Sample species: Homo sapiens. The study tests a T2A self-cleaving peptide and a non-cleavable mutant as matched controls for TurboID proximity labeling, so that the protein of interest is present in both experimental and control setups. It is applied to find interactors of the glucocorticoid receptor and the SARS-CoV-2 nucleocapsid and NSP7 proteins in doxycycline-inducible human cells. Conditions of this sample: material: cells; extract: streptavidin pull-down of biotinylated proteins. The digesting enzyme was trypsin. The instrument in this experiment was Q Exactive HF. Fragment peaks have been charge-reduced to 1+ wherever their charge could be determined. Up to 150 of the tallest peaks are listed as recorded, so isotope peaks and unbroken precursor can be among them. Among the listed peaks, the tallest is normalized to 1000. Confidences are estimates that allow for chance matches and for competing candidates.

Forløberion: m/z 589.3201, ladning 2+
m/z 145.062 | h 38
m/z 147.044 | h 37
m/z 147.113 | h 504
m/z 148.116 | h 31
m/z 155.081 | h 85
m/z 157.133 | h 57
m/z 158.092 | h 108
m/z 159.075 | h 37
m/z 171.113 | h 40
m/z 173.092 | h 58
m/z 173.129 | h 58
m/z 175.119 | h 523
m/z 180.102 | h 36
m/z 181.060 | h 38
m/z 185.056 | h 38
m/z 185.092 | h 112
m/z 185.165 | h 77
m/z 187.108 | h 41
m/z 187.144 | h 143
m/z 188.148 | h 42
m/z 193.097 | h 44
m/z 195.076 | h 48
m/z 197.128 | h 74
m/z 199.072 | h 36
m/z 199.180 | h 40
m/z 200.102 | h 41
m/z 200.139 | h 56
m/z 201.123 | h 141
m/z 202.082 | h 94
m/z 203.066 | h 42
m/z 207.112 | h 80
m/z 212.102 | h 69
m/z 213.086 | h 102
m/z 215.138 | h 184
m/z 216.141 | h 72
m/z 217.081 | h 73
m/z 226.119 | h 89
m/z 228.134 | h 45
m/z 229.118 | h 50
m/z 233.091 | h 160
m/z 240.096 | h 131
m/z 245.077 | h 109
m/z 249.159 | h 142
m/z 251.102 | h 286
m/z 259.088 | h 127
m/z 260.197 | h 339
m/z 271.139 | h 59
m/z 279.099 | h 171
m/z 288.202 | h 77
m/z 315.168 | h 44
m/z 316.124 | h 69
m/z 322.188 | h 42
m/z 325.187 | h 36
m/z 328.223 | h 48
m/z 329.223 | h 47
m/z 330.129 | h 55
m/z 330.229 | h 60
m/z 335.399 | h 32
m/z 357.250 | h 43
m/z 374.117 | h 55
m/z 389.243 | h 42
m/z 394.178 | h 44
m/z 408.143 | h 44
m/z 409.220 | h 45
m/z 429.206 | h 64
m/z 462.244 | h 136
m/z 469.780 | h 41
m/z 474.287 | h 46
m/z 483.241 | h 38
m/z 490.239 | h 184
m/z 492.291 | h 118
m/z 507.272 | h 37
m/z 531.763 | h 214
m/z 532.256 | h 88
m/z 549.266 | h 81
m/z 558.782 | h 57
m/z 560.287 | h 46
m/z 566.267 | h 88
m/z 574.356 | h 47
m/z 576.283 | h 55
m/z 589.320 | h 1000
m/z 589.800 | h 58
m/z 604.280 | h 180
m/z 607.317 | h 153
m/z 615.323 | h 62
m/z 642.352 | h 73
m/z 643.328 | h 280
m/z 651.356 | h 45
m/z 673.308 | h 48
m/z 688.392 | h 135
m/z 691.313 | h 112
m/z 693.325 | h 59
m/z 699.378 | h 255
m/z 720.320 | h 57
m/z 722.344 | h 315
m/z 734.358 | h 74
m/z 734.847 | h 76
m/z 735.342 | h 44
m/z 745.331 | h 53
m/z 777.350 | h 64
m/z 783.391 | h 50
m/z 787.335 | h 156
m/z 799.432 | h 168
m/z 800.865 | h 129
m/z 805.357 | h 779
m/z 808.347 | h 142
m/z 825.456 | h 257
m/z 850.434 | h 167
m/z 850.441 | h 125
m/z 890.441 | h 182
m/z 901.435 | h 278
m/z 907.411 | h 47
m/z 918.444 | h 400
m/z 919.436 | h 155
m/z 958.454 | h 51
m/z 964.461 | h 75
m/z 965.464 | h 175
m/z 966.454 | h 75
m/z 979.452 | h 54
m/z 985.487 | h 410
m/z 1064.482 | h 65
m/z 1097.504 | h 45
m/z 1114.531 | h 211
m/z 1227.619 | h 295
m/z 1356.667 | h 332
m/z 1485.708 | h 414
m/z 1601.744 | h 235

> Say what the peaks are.
147.113 -> y1, 148.116 -> y1 13C, 212.102 -> a2, 240.096 -> b2, 260.197 -> y2, 315.168 -> int(SNI), 316.124 -> int(NSN), 325.187 -> a3, 394.178 -> b7-H2O^2+, 429.206 -> int(NSNI), 462.244 -> a4, 469.780 -> y8^2+, 490.239 -> b4, 574.356 -> y5, 589.320 -> p^2+, 604.280 -> b5, 673.308 -> b6-H2O, 688.392 -> y6, 691.313 -> b6, 805.357 -> b7, 825.456 -> y7, 890.441 -> a8, 918.444 -> b8

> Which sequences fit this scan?
[Gln->pyro-Glu]-QQLHNSNIIK (almost certain, 99%)

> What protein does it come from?
TATA element modulatory factor (TMF1, P82094), residues 568 to 577.

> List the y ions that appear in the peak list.
y1, y2, y5, y6, y7 and y8.